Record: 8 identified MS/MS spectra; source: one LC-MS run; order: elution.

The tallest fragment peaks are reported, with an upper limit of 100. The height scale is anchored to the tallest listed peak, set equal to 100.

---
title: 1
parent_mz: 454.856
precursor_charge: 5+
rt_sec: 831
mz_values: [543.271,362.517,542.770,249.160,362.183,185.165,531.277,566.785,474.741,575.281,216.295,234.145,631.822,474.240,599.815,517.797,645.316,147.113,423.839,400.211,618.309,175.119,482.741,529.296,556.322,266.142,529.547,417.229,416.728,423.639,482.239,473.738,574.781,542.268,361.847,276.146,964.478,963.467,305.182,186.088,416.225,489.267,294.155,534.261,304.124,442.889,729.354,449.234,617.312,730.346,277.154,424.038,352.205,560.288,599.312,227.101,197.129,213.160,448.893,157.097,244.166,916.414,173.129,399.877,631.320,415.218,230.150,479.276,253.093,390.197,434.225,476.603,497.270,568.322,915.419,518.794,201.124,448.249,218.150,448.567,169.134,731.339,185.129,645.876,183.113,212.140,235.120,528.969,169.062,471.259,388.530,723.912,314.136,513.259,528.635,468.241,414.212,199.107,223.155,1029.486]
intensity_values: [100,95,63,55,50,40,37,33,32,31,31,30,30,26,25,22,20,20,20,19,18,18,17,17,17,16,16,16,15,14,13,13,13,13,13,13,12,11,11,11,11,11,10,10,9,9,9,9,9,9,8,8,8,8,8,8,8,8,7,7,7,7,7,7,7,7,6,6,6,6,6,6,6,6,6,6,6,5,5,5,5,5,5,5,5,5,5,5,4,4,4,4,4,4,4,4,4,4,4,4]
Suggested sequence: GVHLRPVNQTARPNAKPESAK, 0.90
Chemical formula: C97H164N34O29; Cleavages seen: 8 of 20; Species: Bos taurus
Fragment ions: 531.277: y5 | 147.113: y1 | 423.839: y19^5 iso1 | 266.142: y5^2 | 423.639: y19^5 | 276.146: b3-18 | 305.182: y3 | 294.155: b3 | 424.038: y19^5 iso2 | 157.097: b2 | 434.225: y4 | 568.322: precursor^4 | 201.124: y2-17 | 218.150: y2 | 471.259: y9^2 | 414.212: y8-17^2

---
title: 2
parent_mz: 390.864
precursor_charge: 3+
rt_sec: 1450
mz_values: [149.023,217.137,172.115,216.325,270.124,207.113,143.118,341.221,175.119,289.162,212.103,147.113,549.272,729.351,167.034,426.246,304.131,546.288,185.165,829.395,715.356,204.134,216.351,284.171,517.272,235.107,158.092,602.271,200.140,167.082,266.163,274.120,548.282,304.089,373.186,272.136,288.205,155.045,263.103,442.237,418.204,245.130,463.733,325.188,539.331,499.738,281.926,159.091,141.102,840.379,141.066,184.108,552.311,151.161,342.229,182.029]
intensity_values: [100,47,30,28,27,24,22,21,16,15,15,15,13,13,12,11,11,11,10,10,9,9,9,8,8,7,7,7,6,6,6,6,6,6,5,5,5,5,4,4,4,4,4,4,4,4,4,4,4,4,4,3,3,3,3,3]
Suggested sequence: MIPNLC[Carbamidomethyl]THGK, 0.99
Chemical formula: C49H83N15O14S2; Cleavages seen: 7 of 9; Species: Bos taurus
Fragment ions: 217.137: a2 | 147.113: y1 | 729.351: b6 | 829.395: y7 | 715.356: y6 | 204.134: y2 | 602.271: y5 | 442.237: y4 | 245.130: b2 | 463.733: y8^2

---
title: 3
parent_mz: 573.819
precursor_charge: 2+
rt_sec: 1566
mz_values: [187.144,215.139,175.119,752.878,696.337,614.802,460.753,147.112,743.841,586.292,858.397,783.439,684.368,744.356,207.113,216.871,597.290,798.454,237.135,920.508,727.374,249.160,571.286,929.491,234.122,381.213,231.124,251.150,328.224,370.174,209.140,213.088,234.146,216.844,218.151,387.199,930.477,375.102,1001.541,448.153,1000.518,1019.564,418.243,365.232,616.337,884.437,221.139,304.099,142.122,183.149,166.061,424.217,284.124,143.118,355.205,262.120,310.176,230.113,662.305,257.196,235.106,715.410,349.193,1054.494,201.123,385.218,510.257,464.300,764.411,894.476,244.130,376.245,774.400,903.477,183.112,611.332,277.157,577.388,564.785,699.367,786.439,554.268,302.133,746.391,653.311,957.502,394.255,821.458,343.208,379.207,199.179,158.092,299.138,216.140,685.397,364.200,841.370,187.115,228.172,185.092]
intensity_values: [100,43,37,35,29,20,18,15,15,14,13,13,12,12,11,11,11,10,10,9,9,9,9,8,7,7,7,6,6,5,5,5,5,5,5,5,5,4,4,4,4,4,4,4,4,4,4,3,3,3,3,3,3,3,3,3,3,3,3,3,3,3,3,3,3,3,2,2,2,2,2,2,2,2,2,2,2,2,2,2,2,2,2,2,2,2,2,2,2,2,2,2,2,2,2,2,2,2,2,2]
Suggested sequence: RLDVATAAMAK, 0.90
Chemical formula: C48H87N15O15S; Cleavages seen: 4 of 10; Species: Bos taurus
Fragment ions: 147.112: y1 | 798.454: b8 | 929.491: b9 | 218.151: y2 | 1000.518: b10 | 355.205: b7-18^2 | 349.193: y3 | 201.123: y2-17 | 385.218: b3
Likely also present: KKHPDASVNFSEFSK, 3+, precursor 574.29. Ions: 234.146: y2 | 257.196: b2 | 381.213: y3 | 394.255: b3 | 510.257: y4 | 597.290: y5 | 744.356: y6 | 764.411: b7 | 858.397: y7

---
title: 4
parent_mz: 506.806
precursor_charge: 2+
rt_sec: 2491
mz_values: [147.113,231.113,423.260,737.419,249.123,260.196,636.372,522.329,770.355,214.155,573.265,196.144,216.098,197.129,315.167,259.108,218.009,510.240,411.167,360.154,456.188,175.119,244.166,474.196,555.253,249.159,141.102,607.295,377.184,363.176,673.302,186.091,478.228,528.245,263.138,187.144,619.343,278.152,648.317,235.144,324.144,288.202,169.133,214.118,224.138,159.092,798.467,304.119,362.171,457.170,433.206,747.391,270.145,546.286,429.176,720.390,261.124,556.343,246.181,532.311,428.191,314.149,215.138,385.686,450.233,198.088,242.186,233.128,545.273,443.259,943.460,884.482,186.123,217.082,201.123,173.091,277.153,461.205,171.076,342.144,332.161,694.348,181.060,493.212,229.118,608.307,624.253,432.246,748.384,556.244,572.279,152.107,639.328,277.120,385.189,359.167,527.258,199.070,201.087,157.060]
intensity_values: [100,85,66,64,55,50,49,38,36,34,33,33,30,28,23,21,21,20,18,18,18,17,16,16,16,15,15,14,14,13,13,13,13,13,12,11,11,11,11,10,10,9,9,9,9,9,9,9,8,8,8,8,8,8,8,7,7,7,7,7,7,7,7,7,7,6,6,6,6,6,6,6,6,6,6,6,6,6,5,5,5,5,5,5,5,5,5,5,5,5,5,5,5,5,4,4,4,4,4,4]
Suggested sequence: LTEILAGAPK, 0.90
Chemical formula: C46H81N11O14; Cleavages seen: 5 of 9
Fragment ions: 147.113: y1 | 197.129: b2-18 | 244.166: y2 | 187.144: a2 | 798.467: y8 | 556.343: y6 | 215.138: b2 | 443.259: y5

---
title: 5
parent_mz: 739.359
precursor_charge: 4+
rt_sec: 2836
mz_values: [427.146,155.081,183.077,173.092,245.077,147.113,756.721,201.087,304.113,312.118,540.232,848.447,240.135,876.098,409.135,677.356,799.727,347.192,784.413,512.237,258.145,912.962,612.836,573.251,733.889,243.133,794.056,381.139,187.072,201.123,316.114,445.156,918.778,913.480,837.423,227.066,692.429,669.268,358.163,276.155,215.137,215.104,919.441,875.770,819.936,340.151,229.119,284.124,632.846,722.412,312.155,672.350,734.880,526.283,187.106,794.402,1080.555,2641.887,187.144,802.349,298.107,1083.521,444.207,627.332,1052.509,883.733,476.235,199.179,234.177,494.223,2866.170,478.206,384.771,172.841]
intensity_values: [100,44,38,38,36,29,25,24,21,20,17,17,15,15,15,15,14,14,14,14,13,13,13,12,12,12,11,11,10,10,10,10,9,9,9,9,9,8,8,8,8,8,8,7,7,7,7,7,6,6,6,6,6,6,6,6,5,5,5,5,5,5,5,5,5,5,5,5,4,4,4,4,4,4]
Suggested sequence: EAEDLEGEEKEGATLEGERPLPVEAEK, 0.99
Chemical formula: C124H200N32O51; Cleavages seen: 17 of 26; Species: Bos taurus
Fragment ions: 427.146: b4-18 | 183.077: b2-18 | 173.092: a2 | 245.077: int ED | 147.113: y1 | 756.721: y21^3 | 201.087: b2 | 312.118: b3-18 | 540.232: b5-18 | 848.447: y16^2 | 876.098: y24^3 iso1 | 677.356: y12^2 | 799.727: y22^3 | 347.192: y3 | 784.413: y14^2 | 258.145: y2-18 | 912.962: y17^2 | 612.836: y11^2 | 733.889: y13^2 | 243.133: int LE | 187.072: int EG | 201.123: int DL-28 | 316.114: int AED | 445.156: b4 | 918.778: y25^3 | 837.423: y23^3 | 227.066: int ED-18 | 669.268: b6-18 | 358.163: int EDL | 276.155: y2 | 215.137: int TL | 875.770: y24^3 | 819.936: y15^2 | 340.151: int EDL-18 | 229.119: int DL | 672.350: y6 | 187.144: int TL-28 | 444.207: int GEEK | 476.235: y4

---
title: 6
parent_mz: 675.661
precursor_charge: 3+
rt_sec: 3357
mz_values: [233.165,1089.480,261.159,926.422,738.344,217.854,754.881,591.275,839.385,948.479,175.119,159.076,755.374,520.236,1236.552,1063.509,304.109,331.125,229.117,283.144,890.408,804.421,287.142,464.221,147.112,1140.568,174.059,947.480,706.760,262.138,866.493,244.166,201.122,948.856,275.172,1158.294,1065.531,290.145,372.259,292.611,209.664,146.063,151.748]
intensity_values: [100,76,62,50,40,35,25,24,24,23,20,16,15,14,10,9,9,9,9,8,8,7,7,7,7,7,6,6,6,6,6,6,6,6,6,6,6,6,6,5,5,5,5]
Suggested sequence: TGGDSVPAEAHQALQVAMDK, 0.90
Chemical formula: C84H137N25O31S; Cleavages seen: 8 of 19; Species: Bos taurus
Fragment ions: 754.881: y14^2 | 159.076: b2 | 331.125: b4 | 804.421: y7 | 464.221: y4 | 147.112: y1 | 1140.568: y10 | 262.138: y2

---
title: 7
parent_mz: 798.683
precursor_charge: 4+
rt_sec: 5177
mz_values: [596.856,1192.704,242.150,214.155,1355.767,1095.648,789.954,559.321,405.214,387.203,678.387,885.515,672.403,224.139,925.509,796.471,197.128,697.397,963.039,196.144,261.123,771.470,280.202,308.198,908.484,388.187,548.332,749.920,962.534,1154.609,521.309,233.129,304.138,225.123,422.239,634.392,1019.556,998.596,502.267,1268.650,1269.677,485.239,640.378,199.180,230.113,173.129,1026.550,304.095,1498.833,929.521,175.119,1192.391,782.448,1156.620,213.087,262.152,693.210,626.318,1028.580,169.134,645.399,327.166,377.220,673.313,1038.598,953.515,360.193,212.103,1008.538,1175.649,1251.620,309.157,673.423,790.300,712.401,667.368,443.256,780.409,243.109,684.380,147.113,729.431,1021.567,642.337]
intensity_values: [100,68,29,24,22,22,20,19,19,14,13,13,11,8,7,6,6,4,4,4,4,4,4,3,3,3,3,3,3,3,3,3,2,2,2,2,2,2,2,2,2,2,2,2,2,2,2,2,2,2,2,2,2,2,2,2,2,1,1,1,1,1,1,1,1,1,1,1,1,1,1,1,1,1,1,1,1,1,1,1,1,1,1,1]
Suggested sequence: RLLEQGVETQNPTQVGTALQVFHNLGTLK, 0.90
Chemical formula: C140H231N41O44; Cleavages seen: 13 of 28; Species: Bos taurus
Fragment ions: 925.509: b8 | 796.471: b7 | 697.397: b6 | 963.039: y18^2 iso1 | 908.484: b8-17 | 749.920: y14^2 | 962.534: y18^2 | 1154.609: b10 | 1019.556: y19^2 | 1268.650: b11 | 640.378: b5 | 1026.550: b9 | 1498.833: y14 | 929.521: y8 | 782.448: y7 | 626.318: b11-17^2 | 1028.580: y9 | 645.399: y6 | 953.515: y18-18^2 | 1008.538: b9-18 | 1251.620: b11-17 | 712.401: y13-18^2 | 147.113: y1
Likely also present: QIYPPINVLPSLSR, 2+, precursor 798.96. Ions: 175.119: y1 | 242.150: b2 | 262.152: y2 | 405.214: b3 | 502.267: b4 | 559.321: y5 | 672.403: y6 | 771.470: y7 | 885.515: y8 | 998.596: y9 | 1038.598: b9 | 1095.648: y10 | 1192.704: y11 | 1355.767: y12

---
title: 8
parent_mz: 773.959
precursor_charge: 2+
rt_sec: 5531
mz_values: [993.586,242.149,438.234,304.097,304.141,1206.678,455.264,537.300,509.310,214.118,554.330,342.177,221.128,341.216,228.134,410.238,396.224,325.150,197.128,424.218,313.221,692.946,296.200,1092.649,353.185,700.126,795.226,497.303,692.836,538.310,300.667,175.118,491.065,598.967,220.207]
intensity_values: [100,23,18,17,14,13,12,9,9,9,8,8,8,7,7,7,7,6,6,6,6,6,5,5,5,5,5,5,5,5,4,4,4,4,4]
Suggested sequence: GALVNVPPPFLGLPR, 0.90
Chemical formula: C74H119N19O17; Cleavages seen: 5 of 14; Species: Bos taurus
Fragment ions: 993.586: y9 | 242.149: b3 | 438.234: b5-17 | 1206.678: y11 | 455.264: b5 | 537.300: b6-17 | 214.118: int VN | 554.330: b6 | 342.177: int PPF | 341.216: b4 | 410.238: int VNVP | 197.128: int VP | 313.221: a4 | 1092.649: y10 | 497.303: y9^2 | 538.310: y10-17^2 | 175.118: y1

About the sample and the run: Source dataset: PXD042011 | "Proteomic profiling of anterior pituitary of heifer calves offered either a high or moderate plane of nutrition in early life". The biological material was derived from Bos taurus. The sample: material: anterior pituitary; treatment: high plane of nutrition; time: 21 weeks of age. Proteolytic enzyme: trypsin. Spectra were acquired by HCD fragmentation; the instrument was Q Exactive HF.